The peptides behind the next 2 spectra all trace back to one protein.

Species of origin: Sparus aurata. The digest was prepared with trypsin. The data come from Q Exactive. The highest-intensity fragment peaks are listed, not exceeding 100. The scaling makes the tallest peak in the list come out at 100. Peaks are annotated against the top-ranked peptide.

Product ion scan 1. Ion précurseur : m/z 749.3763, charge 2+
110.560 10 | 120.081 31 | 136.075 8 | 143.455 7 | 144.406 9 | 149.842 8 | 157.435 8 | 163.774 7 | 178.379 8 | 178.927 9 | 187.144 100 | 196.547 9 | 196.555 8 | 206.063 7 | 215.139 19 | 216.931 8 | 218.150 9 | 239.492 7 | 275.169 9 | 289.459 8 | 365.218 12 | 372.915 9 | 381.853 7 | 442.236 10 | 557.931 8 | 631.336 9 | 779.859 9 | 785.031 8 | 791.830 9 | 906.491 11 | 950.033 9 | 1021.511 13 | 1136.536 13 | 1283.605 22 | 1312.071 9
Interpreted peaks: 120.081 is Imm-F; 187.144 is a2; 215.139 is b2; 218.150 is y2; 365.218 is y3; 906.491 is y8; 1021.511 is y9; 1136.536 is y10; 1283.605 is y11
Interpretation: TIFDDGELLEFAK 99%

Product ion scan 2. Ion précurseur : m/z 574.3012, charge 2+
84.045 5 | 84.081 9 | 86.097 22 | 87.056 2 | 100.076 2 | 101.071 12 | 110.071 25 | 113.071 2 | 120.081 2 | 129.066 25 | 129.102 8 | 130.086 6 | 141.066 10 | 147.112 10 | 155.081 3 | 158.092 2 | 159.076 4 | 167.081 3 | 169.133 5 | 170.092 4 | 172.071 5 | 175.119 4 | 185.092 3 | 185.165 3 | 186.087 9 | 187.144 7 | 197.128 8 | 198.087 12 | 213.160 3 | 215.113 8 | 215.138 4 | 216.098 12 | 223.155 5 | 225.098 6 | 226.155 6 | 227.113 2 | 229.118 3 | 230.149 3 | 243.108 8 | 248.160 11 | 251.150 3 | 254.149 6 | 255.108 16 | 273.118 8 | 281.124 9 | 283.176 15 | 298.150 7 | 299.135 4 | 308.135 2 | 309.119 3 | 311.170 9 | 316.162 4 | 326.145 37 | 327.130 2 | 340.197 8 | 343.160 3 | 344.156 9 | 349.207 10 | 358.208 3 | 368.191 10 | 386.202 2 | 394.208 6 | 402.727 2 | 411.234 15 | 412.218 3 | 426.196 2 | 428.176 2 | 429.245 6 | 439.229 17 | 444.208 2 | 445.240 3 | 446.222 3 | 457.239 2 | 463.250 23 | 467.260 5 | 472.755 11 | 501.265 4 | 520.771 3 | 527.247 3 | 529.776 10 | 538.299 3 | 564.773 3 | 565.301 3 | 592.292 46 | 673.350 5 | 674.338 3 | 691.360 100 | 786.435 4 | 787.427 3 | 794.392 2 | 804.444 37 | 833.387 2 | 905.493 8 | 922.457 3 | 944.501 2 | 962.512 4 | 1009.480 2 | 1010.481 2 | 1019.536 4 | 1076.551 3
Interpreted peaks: 84.045 is Imm-E-H2O; 84.081 is Imm-K-NH3; 86.097 is Imm-L/I; 87.056 is Imm-N; 101.071 is a2; 129.066 is b2; 129.102 is y1-H2O; 130.086 is y1-NH3; 141.066 is int(GT-H2O); 147.112 is y1; 158.092 is a3; 159.076 is int(GT); 172.071 is int(GGG); 185.165 is int(IV-CO); 186.087 is b3; 187.144 is int(TI-CO); 197.128 is int(TI-H2O); 198.087 is int(NT-H2O); 213.160 is int(IV); 215.113 is a4; 215.138 is int(TI); 216.098 is int(NT); 225.098 is b4-H2O; 229.118 is int(VE); 230.149 is y2-H2O; 243.108 is b4; 248.160 is y2; 273.118 is int(GGGT); 316.162 is a5; 326.145 is b5-H2O; 343.160 is int(VEN); 344.156 is b5; 349.207 is y3; 394.208 is y7-NH3++; 402.727 is y7++; 429.245 is a6; 439.229 is b6-H2O; 444.208 is int(VENT); 445.240 is y4-H2O; 446.222 is y4-NH3; 457.239 is b6; 463.250 is y4; 472.755 is y9-H2O++; 501.265 is y10-H2O++; 529.776 is y11-H2O++; 538.299 is b7-H2O; 592.292 is y5; 673.350 is y6-H2O; 674.338 is y6-NH3; 691.360 is y6; 786.435 is y7-H2O; 804.444 is y7; 905.493 is y8; 944.501 is y9-H2O; 962.512 is y9; 1019.536 is y10; 1076.551 is y11
Interpretation: AGGGTIVENTTK 99%

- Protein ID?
  N-acetyltaurine hydrolase (PTER, A0A671VWX0).

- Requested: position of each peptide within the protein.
  AGGGTIVENTTK (90-101), TIFDDGELLEFAK (234-246).

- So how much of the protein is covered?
  The protein has 349 residues and they cover 25 of them (7%).